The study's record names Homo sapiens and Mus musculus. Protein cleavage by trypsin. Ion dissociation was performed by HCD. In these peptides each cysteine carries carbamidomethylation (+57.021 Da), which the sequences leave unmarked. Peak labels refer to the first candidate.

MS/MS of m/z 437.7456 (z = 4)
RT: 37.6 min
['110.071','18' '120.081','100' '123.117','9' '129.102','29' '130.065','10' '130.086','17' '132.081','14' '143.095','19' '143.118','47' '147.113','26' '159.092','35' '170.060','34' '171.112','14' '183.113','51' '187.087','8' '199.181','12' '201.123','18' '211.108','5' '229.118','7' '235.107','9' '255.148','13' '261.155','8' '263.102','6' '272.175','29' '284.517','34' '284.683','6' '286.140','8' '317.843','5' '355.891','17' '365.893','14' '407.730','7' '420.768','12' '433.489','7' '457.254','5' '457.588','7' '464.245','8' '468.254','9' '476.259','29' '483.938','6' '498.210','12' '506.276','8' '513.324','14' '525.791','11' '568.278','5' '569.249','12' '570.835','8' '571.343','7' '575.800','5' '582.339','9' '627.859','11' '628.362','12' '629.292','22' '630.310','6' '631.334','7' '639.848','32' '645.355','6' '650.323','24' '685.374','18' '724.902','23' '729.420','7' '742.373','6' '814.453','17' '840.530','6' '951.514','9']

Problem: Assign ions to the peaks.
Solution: [(159.092, "imm W"), (639.848, "y11 2+"), (272.175, "a2"), (129.102, "y1-H2O"), (476.259, "y8 2+"), (147.113, "y1"), (724.902, "y13 2+"), (110.071, "imm H"), (814.453, "y7"), (130.086, "y1-NH3"), (525.791, "y9 2+"), (951.514, "y8"), (582.339, "y10 2+"), (286.140, "internal GLD"), (261.155, "y2"), (433.489, "prec-NH3 4+"), (631.334, "y11-NH3 2+"), (407.730, "y7 2+"), (317.843, "y8 3+")]

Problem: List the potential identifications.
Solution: {"WIGLDLVHGKPRDNK": 0.99}

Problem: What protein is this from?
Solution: T-complex protein 1 subunit alpha (Tcp1, P11983, Mus musculus), residues 485 to 499.

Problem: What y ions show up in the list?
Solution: y1, y2, y7, y8, y9, y10, y11 and y13.

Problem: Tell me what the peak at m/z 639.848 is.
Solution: m/z 639.848, ion y11 2+, the last 11 residues (DLVHGKPRDNK), charge 2+.

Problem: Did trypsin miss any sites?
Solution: Total missed: 1 (after R12).